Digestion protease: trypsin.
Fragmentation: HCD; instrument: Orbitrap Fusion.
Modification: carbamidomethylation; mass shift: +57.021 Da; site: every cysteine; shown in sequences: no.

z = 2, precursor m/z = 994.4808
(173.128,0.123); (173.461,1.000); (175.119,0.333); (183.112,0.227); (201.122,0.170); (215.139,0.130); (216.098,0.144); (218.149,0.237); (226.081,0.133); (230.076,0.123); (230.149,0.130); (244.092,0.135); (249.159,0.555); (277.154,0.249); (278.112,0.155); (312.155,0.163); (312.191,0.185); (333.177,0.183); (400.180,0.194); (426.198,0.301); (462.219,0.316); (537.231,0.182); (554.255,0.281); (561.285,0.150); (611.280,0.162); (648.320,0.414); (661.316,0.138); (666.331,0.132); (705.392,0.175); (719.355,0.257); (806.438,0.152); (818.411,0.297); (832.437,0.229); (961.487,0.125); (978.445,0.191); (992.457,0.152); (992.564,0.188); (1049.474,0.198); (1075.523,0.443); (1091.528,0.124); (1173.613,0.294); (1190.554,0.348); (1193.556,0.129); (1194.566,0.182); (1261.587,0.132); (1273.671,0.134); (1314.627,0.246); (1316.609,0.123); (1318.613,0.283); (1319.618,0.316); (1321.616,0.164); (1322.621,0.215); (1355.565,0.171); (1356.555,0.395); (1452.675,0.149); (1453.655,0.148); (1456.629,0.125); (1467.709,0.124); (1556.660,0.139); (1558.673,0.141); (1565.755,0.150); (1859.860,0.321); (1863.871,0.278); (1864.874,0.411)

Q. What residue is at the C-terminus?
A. K (lysine).

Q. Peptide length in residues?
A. It contains 20 residues.

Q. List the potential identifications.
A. KIGENQGADGGELASVEDAK
Estimated confidence: very strong

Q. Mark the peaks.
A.
- 201.122: y2-NH3
- 218.149: y2
- 230.076: int DGG
- 244.092: int GAD
- 333.177: y3
- 462.219: y4
- 561.285: y5
- 648.320: y6
- 719.355: y7
- 832.437: y8
- 961.487: y9
- 1075.523: y11
- 1190.554: y12
- 1261.587: y13
- 1318.613: y14
- 1319.618: y14+i
- 1322.621: b14-H2O
- 1859.860: y19

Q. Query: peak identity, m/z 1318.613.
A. The identity of the m/z 1318.613 peak is y14: the last 14 residues (GADGGELASVEDAK), charge 1+.

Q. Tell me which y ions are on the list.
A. y2, y3, y4, y5, y6, y7, y8, y9, y11, y12, y13, y14 and y19.

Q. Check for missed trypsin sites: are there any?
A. 1: after K1.

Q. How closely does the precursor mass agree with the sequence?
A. Expected m/z 994.4820; deviation -1.2 ppm.